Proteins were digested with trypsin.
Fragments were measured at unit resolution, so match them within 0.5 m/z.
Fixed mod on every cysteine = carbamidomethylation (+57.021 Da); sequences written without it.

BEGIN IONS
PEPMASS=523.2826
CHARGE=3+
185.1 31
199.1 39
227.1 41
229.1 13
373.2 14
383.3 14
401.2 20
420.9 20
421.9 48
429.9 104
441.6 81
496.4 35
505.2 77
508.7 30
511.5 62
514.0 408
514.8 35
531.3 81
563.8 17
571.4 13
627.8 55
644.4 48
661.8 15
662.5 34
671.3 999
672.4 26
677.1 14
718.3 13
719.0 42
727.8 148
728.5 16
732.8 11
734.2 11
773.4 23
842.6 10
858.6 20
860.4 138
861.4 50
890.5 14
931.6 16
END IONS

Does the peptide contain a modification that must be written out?
Yes. Mods: a heavy SILAC label on K10, a heavy SILAC label on K11 and a heavy SILAC label on R12.

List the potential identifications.
ILSQEDYFDK[Label:13C(6)15N(2)]K[Label:13C(6)15N(2)]R[Label:13C(6)15N(4)]
Reliability: very strong

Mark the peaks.
y1 185.1
a2 199.1
b2 227.1
y6^2+ 441.6
y9^2+ 627.8
y10^2+ 671.3
y11-18^2+ 719.0
y11^2+ 727.8

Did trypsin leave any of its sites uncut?
The peptide contains none.

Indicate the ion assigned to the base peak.
The ion y10^2+ gives the peak at m/z 671.3; it corresponds to the last 10 residues (SQEDYFDKKR), charge 2+.

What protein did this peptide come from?
Transcriptional regulator SarA (sarA, A6QES8), residues 73 to 84.

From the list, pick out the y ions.
y1, y6, y9, y10 and y11.